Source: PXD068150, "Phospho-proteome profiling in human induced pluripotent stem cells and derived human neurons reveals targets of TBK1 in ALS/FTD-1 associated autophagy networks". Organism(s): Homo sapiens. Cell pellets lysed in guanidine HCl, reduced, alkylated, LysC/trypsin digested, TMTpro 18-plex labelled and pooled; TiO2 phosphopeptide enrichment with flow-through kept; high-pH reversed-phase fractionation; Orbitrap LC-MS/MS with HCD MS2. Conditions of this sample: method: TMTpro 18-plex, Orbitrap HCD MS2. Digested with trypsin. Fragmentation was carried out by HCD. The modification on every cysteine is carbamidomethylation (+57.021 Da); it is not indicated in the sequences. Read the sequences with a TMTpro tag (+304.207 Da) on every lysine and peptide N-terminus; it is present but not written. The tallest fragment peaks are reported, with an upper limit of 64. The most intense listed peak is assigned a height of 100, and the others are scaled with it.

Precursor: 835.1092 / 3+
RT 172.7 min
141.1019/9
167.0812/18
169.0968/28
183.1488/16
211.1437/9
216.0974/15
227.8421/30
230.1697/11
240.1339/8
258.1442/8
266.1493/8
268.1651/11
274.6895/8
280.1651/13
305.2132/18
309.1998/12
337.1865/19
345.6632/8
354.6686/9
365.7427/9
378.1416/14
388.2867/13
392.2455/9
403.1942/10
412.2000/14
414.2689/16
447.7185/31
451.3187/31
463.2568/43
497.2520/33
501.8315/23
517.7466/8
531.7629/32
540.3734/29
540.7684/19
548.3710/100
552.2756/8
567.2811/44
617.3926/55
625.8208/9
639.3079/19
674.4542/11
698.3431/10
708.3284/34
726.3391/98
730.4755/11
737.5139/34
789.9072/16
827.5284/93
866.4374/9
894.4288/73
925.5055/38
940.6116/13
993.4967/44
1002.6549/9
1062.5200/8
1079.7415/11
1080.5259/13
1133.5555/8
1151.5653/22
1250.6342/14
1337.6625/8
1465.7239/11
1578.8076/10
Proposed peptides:
1. SCSSPAVSAVSQLPLS(+79.97)PK, near certain, 99%
PTMs: phosphorylation on S16
Calculated monoisotopic mass: 2502.3050 Da
Bond coverage: 14 of 17
Species: Homo sapiens
Observed mass: 2502.306 Da
Residues the ladder does not order: P5-A6, P14-S16
Fragment matches: 548.3710 [y2] | 726.3391 [b4] | 827.5284 [y5-H3PO4] | 894.4288 [b6] | 617.3926 [y3-H3PO4] | 993.4967 [b7] | 463.2568 [y5^2] | 925.5055 [y5] | 708.3284 [b4-H2O] | 451.3187 [y1] | 169.0968 [internal PA] | 1151.5653 [b9] | 639.3079 [b3] | 305.2132 [cleaved tag] | 414.2689 [y5-H3PO4^2] | 183.1488 [internal LP-CO] | 216.0974 [internal SQ] | 1250.6342 [b10] | 378.1416 [internal PLS(+79.97)] | 940.6116 [y6-H3PO4] | 1080.5259 [b8] | 309.1998 [y3-H3PO4^2] | 268.1651 [internal PAV] | 730.4755 [y4-H3PO4] | 1465.7239 [b12] | 1578.8076 [b13] | 698.3431 [y3-NH3] | 141.1019 [internal PA-CO] | 211.1437 [internal LP] | 866.4374 [a6] | 392.2455 [b1] | 365.7427 [y4-H3PO4^2] | 258.1442 [internal AVS] | 552.2756 [b2] | 274.6895 [y2^2] | 1337.6625 [b11] | 1133.5555 [b9-H2O] | 240.1339 [internal AVS-H2O] | 1062.5200 [b8-H2O]